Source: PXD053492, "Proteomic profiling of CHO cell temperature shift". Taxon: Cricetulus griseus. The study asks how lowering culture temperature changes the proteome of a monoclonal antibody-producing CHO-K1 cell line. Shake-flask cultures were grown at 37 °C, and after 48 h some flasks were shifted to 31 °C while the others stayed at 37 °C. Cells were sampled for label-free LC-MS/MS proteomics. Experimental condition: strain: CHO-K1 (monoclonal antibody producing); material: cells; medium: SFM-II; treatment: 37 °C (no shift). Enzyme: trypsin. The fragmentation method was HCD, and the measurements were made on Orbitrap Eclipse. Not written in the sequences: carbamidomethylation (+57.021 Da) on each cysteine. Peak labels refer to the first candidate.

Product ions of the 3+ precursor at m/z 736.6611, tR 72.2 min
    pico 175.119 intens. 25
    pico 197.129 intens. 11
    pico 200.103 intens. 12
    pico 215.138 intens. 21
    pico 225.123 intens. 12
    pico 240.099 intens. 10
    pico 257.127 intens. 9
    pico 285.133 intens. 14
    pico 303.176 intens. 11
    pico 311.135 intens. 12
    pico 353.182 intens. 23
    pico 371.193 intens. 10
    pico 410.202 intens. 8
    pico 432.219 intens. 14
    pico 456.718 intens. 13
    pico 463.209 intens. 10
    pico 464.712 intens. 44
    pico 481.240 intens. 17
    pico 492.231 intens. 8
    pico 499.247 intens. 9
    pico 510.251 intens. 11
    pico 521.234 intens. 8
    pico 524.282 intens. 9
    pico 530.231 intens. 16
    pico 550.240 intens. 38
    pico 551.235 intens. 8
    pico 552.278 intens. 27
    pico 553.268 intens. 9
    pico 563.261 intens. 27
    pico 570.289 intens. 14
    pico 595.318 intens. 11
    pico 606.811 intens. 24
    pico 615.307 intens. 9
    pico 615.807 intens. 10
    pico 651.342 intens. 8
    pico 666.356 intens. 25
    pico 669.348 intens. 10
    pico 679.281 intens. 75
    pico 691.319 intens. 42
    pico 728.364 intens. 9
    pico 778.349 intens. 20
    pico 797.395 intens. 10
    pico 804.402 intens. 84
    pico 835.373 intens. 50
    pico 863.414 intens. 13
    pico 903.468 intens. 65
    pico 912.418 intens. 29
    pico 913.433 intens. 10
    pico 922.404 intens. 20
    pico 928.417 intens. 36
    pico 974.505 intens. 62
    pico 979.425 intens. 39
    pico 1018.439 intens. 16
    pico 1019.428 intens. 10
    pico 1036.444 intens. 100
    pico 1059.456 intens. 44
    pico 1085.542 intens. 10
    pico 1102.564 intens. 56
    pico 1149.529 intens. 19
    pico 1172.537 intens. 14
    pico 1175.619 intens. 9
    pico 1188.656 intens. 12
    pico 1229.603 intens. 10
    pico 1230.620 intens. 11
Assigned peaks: 175.119 y1, 463.209 y3, 550.240 y4, 679.281 y5, 778.349 y6, 835.373 y7, 922.404 y8, 979.425 y9, 1036.444 y10, 1149.529 y11, 524.282 b5, 595.318 b6, 666.356 b7, 928.417 b9, 464.712 b9++, 1059.456 b10, 530.231 b10++, 1172.537 b11, 1019.428 y10-NH3
Interpretation: TAIHTAAM(ox)DMLGGSGVESQCR (confidence 55%) or TAIHTAAMDM(ox)LGGSGVESQCR (confidence 40%)